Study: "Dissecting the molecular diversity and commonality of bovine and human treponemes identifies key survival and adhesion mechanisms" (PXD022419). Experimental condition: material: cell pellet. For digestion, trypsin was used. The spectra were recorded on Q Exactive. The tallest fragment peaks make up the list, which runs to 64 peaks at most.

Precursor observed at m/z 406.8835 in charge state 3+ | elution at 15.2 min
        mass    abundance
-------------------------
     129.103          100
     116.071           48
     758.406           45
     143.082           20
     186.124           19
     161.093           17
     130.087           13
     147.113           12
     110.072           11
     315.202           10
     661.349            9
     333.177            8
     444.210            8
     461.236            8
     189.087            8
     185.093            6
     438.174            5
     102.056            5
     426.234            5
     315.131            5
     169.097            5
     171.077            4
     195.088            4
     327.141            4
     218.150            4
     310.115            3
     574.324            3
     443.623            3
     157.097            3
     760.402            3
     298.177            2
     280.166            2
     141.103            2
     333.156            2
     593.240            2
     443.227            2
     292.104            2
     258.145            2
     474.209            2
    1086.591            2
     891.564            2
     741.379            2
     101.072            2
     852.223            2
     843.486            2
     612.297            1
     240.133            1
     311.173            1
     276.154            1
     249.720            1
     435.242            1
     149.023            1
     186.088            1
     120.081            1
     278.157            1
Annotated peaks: y1 at 147.11; y2 at 276.15; y3 at 333.18; y5 at 574.32; y6 at 661.35; b2 at 189.09; b5 at 461.24; b8 at 758.41; y1-H2O at 129.10; y1-NH3 at 130.09; y2-H2O at 258.15; y8-NH3²⁺ at 435.24; b2-H2O at 171.08; b4-H2O at 315.13; b5-H2O at 443.23; b5-NH3 at 444.21; b8-NH3 at 741.38; a2 at 161.09; internal PSI-H2O at 280.17; internal PSI at 298.18; internal PSIQ at 426.23; internal PSIQGE at 612.30; imm Q at 101.07; imm E at 102.06
Call: STSGKPSIQGEK
Assignment confidence: firm, 99%
Lower-ranked matches: n/a
Mods: none; Formula: C50H87N15O20; Monoisotopic mass: 1217.6252 Da; Error: +2.9 ppm; Matched intensity: 61%; Bonds covered: 8 of 11; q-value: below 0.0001; Protein: RNA-binding transcriptional accessory protein (FUT82_00330, A0A0B7GXM5); Precursor neutral mass: 1217.629 Da